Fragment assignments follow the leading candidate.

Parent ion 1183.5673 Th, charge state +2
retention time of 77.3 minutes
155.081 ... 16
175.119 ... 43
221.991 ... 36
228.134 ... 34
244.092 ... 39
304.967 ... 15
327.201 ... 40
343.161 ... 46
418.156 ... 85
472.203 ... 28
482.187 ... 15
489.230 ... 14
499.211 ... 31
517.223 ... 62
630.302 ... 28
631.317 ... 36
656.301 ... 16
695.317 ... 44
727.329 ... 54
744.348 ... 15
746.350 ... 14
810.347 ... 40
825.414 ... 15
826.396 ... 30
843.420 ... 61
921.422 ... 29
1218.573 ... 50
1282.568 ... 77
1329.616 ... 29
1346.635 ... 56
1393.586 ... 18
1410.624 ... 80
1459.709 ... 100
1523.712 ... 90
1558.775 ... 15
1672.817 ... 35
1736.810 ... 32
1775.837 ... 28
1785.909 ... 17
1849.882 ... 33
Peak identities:
175.119 y1
228.134 int. LN
244.092 int. NE
327.201 int. VLN
343.161 int. NEV
418.156 b4
489.230 a5
499.211 b5-H2O
517.223 b5
630.302 b6
631.317 y5-CH4SO
695.317 y5
727.329 b7-NH3
744.348 b7
746.350 y6-CH4SO
810.347 y6
825.414 b8-H2O
826.396 b8-NH3
843.420 b8
1218.573 y11-CH4SO
1282.568 y11
1346.635 y12-CH4SO
1393.586 y12-NH3
1410.624 y12
1459.709 y13-CH4SO
1523.712 y13
1558.775 y14-CH4SO
1672.817 y15-CH4SO
1736.810 y15
1785.909 y16-CH4SO
1849.882 y16
First choice: SSNEVLNVIQGNTTVDELM(ox)MR
Assignment confidence: 0.55
Also possible: SSNEVLNVIQGNTTVDELMM(ox)R, 0.45
Too few site-determining ions to place the modification firmly.
Source protein: FAS-associated factor 1 (Faf1, P54731)
Protein positions: 458-478
Species: Mus musculus
Measured neutral mass: 2365.120 Da

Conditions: Sample species: Mus musculus. Conditions of this sample: material: male germ cells; fraction: fraction 3. The protease used was trypsin. The instrument was Q Exactive HF, and the fragmentation method was HCD.